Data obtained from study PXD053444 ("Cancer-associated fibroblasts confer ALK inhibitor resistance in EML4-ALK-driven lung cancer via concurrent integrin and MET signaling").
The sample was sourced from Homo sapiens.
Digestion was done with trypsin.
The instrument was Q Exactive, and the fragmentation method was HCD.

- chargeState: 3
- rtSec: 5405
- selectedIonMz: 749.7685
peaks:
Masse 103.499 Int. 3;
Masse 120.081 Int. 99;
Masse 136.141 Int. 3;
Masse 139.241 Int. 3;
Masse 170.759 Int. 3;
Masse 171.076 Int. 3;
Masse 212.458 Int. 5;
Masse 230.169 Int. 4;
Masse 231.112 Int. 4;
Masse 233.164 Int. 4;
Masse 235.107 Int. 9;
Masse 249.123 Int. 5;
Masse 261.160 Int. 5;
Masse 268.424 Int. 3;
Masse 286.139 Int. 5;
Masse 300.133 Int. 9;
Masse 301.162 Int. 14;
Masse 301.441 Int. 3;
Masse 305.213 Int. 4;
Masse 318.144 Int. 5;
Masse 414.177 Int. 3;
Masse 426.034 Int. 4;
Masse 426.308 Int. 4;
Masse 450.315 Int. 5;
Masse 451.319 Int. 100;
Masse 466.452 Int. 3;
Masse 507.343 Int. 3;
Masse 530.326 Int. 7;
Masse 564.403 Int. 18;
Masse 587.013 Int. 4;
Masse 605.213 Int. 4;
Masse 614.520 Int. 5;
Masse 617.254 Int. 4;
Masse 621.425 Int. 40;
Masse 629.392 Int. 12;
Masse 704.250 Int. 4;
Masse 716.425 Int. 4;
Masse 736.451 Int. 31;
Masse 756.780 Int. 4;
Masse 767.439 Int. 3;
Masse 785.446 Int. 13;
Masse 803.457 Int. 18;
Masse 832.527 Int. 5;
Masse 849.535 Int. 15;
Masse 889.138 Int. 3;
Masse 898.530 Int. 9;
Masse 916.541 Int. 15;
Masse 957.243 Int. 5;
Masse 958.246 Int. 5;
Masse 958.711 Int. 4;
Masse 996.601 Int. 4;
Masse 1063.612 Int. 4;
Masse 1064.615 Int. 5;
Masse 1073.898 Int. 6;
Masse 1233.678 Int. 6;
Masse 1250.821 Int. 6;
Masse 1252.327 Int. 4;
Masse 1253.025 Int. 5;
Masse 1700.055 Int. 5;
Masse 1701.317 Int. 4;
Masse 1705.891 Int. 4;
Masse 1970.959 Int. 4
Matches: {"[+304.2071]-PQVSSIFTSFLDGLK[+304.2071]": "confident, 99%"}
Modifications: a TMTpro tag on the N-terminus and a TMTpro tag on K15 | Formula: C92[13C]14H169N19[15N]4O29 | Theoretical neutral mass: 2246.2808 Da | Error: +1.3 ppm | Explained intensity: 72% | Bonds covered: 12 of 14 | Order not shown by the fragments: P1-Q2, T8-S9
Fragment annotation:
mz,ion
120.081,imm(F)
231.112,int(FT-H2O)
233.164,int(IF-CO)
235.107,int(SF)
249.123,int(FT)
261.160,int(IF)
286.139,int(LDG)
305.213,intact tag
451.319,y(1)
530.326,b(2)
564.403,y(2)
621.425,y(3)
629.392,b(3)
716.425,b(4)
736.451,y(4)
785.446,b(5)-H2O
803.457,b(5)
849.535,y(5)
898.530,b(6)-H2O
916.541,b(6)
996.601,y(6)
1063.612,b(7)
1064.615,b(7)+i
1233.678,b(9)-H2O